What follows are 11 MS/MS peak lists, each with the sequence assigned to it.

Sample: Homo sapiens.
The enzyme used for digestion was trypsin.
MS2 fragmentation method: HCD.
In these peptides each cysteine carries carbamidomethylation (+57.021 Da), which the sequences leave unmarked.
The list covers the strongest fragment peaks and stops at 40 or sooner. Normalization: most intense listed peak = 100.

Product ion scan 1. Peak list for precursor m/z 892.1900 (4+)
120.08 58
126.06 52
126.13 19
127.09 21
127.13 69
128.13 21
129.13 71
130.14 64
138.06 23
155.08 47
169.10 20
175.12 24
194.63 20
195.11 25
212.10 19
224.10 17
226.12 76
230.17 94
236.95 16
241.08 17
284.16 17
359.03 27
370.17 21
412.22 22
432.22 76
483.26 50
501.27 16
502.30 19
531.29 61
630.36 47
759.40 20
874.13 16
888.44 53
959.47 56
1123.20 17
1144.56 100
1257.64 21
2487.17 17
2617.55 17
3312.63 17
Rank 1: ASGATILSTLANLEGEETFEAAMLGQAEEVVQER isolated at M+1
How sure: highly likely
PTMs: none | Share of listed intensity explained: 41% | Cleavages seen: 10 of 33 | Protein's organism: Homo sapiens
Labelled peaks:
120.08,immonium F
175.12,y_1
370.17,b_5-H2O
432.22,y_3
483.26,b_6-H2O
501.27,b_6
531.29,y_4
630.36,y_5
759.40,y_6
888.44,y_7
959.47,y_8
1144.56,y_10
1257.64,y_11

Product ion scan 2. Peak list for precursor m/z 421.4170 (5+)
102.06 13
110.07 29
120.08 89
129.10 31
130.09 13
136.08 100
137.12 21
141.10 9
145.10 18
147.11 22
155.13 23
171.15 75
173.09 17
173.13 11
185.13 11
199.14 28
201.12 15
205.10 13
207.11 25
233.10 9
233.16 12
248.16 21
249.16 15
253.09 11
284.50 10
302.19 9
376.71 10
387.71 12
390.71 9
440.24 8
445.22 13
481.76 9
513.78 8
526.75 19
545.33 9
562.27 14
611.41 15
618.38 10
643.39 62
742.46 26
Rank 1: TANKDHLVTAYN[+0.9840]HLFETK
How sure: almost certain
PTMs: deamidation on N12 | Share of listed intensity explained: 54% | Cleavages seen: 9 of 17 | Protein's organism: Homo sapiens
Labelled peaks:
102.06,immonium E
110.07,immonium H
120.08,immonium F
129.10,y_1-H2O
130.09,y_1-NH3
136.08,immonium Y
145.10,a_2
147.11,y_1
173.09,b_2
173.13,int VT-CO
201.12,int VT
248.16,y_2
253.09,int DH
387.71,y_6++
390.71,b_7++
440.24,b_8++
445.22,y_7++
481.76,b_9-H2O++
526.75,y_8++
562.27,y_9++

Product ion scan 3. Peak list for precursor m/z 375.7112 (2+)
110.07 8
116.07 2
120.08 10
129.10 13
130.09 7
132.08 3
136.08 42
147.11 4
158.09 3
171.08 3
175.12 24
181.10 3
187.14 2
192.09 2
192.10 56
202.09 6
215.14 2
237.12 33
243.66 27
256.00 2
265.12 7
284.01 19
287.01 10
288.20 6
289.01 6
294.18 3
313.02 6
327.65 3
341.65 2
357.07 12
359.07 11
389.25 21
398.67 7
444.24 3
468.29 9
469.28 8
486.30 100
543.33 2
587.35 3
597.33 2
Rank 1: YTPTLR
How sure: almost certain
PTMs: none | Share of listed intensity explained: 59% | Cleavages seen: 5 of 5 | Protein's organism: Homo sapiens
Labelled peaks:
136.08,immonium Y
158.09,y_1-NH3
175.12,y_1
187.14,int TL-CO
215.14,int TL
237.12,a_2
243.66,y_4++
265.12,b_2
288.20,y_2
294.18,y_5++
389.25,y_3
468.29,y_4-H2O
469.28,y_4-NH3
486.30,y_4
587.35,y_5

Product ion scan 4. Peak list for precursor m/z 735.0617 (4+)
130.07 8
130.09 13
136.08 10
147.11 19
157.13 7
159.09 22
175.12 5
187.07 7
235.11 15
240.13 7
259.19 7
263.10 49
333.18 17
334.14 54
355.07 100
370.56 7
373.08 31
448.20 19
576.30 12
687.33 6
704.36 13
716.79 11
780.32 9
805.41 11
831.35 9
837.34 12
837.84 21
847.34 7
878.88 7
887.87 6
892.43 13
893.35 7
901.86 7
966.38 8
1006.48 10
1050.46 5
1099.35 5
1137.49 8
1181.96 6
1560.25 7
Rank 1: FDALKDDDSGDHDQNEENSTQKDGEK
How sure: almost certain
PTMs: none | Share of listed intensity explained: 55% | Cleavages seen: 14 of 25 | Protein's organism: Homo sapiens
Labelled peaks:
130.09,y_1-NH3
147.11,y_1
187.07,int DA
235.11,a_2
263.10,b_2
333.18,y_3
334.14,b_3
448.20,y_4
576.30,y_5
687.33,y_6-NH3
704.36,y_6
780.32,b_14++
805.41,y_7
837.34,b_15++
837.84,b_15++ 13C
892.43,y_8
893.35,b_16-NH3++
901.86,b_16++
966.38,b_17++
1006.48,y_9
1181.96,y_21++

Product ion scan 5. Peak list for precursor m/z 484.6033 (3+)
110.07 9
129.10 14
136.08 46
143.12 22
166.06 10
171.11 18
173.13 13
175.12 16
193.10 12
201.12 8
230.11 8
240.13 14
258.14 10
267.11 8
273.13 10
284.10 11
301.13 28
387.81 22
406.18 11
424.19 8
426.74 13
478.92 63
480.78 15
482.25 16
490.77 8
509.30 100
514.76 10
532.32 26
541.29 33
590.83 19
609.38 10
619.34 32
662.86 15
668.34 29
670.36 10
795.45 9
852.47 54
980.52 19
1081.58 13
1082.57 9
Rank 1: LGSLTQGGEHAILR
How sure: almost certain
PTMs: none | Share of listed intensity explained: 38% | Cleavages seen: 8 of 13 | Protein's organism: Homo sapiens
Labelled peaks:
110.07,immonium H
143.12,a_2
171.11,b_2
173.13,int SL-CO
175.12,y_1
201.12,int SL
230.11,int TQ
240.13,b_3-H2O
258.14,b_3
267.11,int EH
426.74,y_8++
482.25,y_9-NH3++
490.77,y_9++
541.29,y_10++
609.38,y_5
795.45,y_7
852.47,y_8
980.52,y_9
1081.58,y_10

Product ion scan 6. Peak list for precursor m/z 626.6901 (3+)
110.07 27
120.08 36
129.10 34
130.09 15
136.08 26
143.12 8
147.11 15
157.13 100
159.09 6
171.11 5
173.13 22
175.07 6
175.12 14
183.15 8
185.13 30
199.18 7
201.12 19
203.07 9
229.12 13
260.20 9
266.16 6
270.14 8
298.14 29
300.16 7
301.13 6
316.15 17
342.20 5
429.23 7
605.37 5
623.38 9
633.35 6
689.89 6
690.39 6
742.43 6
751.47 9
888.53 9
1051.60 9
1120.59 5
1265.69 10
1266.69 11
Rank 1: ALN[+0.9840]SIIDVYHKYSLIK
How sure: almost certain
PTMs: deamidation on N3 | Share of listed intensity explained: 82% | Cleavages seen: 10 of 15 | Protein's organism: Homo sapiens
Labelled peaks:
110.07,immonium H
129.10,y_1-H2O
130.09,y_1-NH3
136.08,immonium Y
147.11,y_1
157.13,a_2
173.13,int SI-CO
175.07,int N[+0.9840]S-CO
185.13,b_2
201.12,int SI
203.07,int N[+0.9840]S
229.12,int LN[+0.9840]
260.20,y_2
266.16,int HK
298.14,int LN[+0.9840]S-H2O
300.16,b_3
301.13,int YH
316.15,int LN[+0.9840]S
342.20,int IID
429.23,int LN[+0.9840]SI
605.37,y_5-H2O
623.38,y_5
633.35,y_10++
689.89,y_11++
690.39,y_11++ 13C
751.47,y_6
888.53,y_7
1051.60,y_8
1265.69,y_10
1266.69,y_10 13C

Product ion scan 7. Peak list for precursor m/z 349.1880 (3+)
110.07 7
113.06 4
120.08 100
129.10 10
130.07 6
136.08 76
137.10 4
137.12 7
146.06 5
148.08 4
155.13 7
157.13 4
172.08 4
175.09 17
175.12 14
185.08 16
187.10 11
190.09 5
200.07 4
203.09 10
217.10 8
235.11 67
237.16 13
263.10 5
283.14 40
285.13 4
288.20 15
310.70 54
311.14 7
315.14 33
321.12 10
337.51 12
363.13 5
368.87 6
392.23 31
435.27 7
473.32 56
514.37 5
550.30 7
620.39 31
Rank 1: DFYFGKLR
How sure: almost certain
PTMs: none | Share of listed intensity explained: 63% | Cleavages seen: 5 of 7
Labelled peaks:
120.08,immonium F
136.08,immonium Y
175.12,y_1
235.11,a_2
237.16,y_4++
263.10,b_2
288.20,y_2
310.70,y_5++
392.23,y_6++
473.32,y_4
620.39,y_5

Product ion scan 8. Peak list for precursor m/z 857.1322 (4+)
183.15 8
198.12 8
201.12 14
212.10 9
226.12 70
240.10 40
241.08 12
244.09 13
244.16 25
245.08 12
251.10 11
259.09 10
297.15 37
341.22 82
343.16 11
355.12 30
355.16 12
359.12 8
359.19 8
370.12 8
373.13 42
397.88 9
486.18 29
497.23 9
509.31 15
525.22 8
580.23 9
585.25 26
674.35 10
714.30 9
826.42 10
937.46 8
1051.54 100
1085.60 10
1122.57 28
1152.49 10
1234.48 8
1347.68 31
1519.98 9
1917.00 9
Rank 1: [+42.0106]-AEQDVENDLLDYDEEEEPQAPQESTPAPPK
How sure: highly likely
PTMs: acetylation on the N-terminus | Share of listed intensity explained: 79% | Cleavages seen: 10 of 29 | Protein's organism: Homo sapiens
Labelled peaks:
198.12,int PQ-CO
226.12,int PQ
241.08,int EE-H2O
244.09,int QD
244.16,y_2
245.08,int DE
259.09,int EE
297.15,int PQA
341.22,y_3
343.16,a_3
355.12,int EQD-H2O
355.16,int EPQ
359.12,int END
373.13,int EQD
486.18,b_4
509.31,y_5
585.25,b_5
674.35,y_13++
714.30,b_6
826.42,y_8
937.46,y_9-NH3
1051.54,y_10
1122.57,y_11
1152.49,b_10-NH3
1347.68,y_13

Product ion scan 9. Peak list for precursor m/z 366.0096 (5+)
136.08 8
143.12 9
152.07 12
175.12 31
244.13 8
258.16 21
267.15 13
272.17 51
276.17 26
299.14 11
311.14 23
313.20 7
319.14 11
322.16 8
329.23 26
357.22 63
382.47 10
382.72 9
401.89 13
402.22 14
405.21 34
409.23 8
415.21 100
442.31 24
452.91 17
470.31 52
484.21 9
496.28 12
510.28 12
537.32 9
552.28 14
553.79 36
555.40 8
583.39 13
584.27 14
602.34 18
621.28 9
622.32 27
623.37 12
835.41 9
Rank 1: RTVIIHDRPDITHPR
How sure: almost certain
PTMs: none | Share of listed intensity explained: 68% | Cleavages seen: 11 of 14 | Protein's organism: Homo sapiens
Labelled peaks:
175.12,y_1
258.16,b_2
272.17,y_2
329.23,a_3
357.22,b_3
401.89,b_10+++
402.22,b_10+++ 13C
409.23,y_3
415.21,y_10+++
442.31,a_4
452.91,y_11+++
470.31,b_4
484.21,int DRPD
496.28,y_8++
510.28,y_4
553.79,y_9++
555.40,a_5
583.39,b_5
602.34,b_10++
622.32,y_10++

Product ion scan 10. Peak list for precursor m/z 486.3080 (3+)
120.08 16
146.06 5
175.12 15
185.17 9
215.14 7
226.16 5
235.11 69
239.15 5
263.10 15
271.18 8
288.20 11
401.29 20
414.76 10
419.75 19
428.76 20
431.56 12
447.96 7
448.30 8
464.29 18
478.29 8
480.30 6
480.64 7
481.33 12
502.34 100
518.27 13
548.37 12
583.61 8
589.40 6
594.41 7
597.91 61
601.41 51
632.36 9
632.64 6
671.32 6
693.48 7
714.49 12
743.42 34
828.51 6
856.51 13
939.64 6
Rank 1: DFVRPKLVTIIR
How sure: almost certain
PTMs: none | Share of listed intensity explained: 84% | Cleavages seen: 10 of 11 | Protein's organism: Homo sapiens
Labelled peaks:
120.08,immonium F
175.12,y_1
215.14,int TI
226.16,int PK
235.11,a_2
263.10,b_2
271.18,y_2-NH3
288.20,y_2
401.29,y_3
419.75,b_7-H2O++
428.76,b_7++
447.96,y_11+++
448.30,y_11+++ 13C
478.29,b_8++
480.30,p-H2O+++
480.64,p-NH3+++
481.33,int VRPK
502.34,y_4
518.27,b_4
548.37,y_9++
589.40,y_10-NH3++
597.91,y_10++
601.41,y_5
714.49,y_6
743.42,b_6
828.51,a_7
856.51,b_7
939.64,y_8

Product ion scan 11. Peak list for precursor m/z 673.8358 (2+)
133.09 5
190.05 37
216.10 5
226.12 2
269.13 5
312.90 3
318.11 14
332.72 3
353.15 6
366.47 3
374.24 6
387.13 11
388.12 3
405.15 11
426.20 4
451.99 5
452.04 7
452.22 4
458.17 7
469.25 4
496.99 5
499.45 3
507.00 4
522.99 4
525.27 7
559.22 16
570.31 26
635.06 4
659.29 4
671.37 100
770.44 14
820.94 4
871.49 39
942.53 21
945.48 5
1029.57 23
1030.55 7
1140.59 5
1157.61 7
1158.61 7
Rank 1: [+42.0106]-M[+15.9949]QSATVPAEGAVK
How sure: almost certain
PTMs: acetylation on the N-terminus and oxidation on M1 | Share of listed intensity explained: 81% | Cleavages seen: 7 of 12 | Protein's organism: Homo sapiens
Labelled peaks:
190.05,b_1
216.10,int QS
318.11,b_2
374.24,y_4
387.13,b_3-H2O
388.12,b_3-NH3
405.15,b_3
426.20,int PAEGA
458.17,b_4-H2O
525.27,int PAEGAV
559.22,b_5-H2O
570.31,y_12-H2O++
671.37,y_7
770.44,y_8
871.49,y_9
942.53,y_10
1029.57,y_11
1140.59,y_12-NH3
1157.61,y_12
1158.61,y_12 13C